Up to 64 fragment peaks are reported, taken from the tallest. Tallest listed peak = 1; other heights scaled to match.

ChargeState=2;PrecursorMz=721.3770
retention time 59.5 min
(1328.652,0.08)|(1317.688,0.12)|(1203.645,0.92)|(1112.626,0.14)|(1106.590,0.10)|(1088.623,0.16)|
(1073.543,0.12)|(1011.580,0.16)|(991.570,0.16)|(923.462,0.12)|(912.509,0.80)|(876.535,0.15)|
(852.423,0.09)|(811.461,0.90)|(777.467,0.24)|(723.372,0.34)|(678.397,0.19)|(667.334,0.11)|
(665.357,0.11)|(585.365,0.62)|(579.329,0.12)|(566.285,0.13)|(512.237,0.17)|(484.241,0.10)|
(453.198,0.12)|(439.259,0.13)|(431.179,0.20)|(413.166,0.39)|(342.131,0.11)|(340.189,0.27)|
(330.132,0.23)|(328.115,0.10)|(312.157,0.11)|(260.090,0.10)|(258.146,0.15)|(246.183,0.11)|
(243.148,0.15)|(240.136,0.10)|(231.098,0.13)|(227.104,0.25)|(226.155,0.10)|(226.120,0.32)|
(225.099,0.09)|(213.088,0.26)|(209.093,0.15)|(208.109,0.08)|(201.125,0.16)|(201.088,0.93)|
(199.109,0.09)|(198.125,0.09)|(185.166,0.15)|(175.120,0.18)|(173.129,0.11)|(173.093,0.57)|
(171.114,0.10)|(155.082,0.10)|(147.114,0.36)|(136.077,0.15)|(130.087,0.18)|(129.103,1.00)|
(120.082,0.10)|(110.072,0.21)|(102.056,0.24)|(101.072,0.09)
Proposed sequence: AEETVTPEPEIVK (prob. 99%)
Molecular formula: C63H104N14O24 | Calculated mass: 1440.7348 Da | Precursor error: +3.2 ppm | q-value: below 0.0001 | Source protein: Sec63 complex subunit (CAALFM_C404440WA, Q5A647) | Organism: Candida albicans | Order taken from the database: A1-E2, P7-E8, P9-I11
Peak labels:
| m/z | ion |
|---|---|
| 102.06 | Imm-E |
| 129.10 | y1-H2O |
| 130.09 | y1-NH3 |
| 147.11 | y1 |
| 173.09 | a2 |
| 201.09 | b2 |
| 246.18 | y2 |
| 330.13 | b3 |
| 340.19 | int(PEI) |
| 413.17 | b4-H2O |
| 431.18 | b4 |
| 439.26 | int(PEIV) |
| 453.20 | int(PEPE) |
| 512.24 | b5-H2O |
| 566.29 | int(PEPEI) |
| 585.37 | y5 |
| 665.36 | int(PEPEIV) |
| 811.46 | y7 |
| 912.51 | y8 |
| 1011.58 | y9 |
| 1112.63 | y10 |

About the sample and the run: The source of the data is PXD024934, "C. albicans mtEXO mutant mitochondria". Source species: Candida albicans. Conditions of this sample: material: isolated mitochondria; extract: FASP trypsin digest. The proteins underwent trypsin digestion. Acquired on LTQ Orbitrap Elite with HCD.